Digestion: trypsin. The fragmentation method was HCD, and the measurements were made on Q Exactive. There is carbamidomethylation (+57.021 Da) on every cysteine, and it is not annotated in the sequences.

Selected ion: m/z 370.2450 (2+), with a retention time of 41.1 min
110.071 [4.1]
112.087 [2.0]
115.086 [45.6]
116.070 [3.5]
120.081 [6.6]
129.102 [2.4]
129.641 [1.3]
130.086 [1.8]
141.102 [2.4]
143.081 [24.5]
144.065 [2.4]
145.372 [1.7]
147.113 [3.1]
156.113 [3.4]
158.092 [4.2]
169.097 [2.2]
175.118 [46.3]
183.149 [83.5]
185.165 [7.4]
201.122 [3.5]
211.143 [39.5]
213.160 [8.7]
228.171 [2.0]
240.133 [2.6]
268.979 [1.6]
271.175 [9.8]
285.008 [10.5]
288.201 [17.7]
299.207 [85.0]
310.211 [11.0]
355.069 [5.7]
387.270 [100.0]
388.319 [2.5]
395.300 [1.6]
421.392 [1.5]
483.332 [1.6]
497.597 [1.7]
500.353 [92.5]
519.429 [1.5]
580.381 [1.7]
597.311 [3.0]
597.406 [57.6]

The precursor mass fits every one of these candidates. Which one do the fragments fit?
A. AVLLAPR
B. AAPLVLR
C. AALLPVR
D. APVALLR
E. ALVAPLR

Option B. The b and y ions that match come to 1 for A, 8 for B, 4 for C, 3 for D and 2 for E.

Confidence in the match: near certain, 98%
Annotated peaks:
m/z 112.087: R-NH3 immonium
m/z 115.086: a2
m/z 141.102: int AP-CO
m/z 143.081: b2
m/z 158.092: y1-NH3
m/z 169.097: int AP
m/z 175.118: y1
m/z 183.149: int PL-CO
m/z 185.165: int LV-CO
m/z 211.143: int PL
m/z 213.160: int LV
m/z 240.133: b3
m/z 271.175: y2-NH3
m/z 288.201: y2
m/z 299.207: y5++
m/z 310.211: int PLV
m/z 387.270: y3
m/z 483.332: y4-NH3
m/z 500.353: y4
m/z 580.381: y5-NH3
m/z 597.406: y5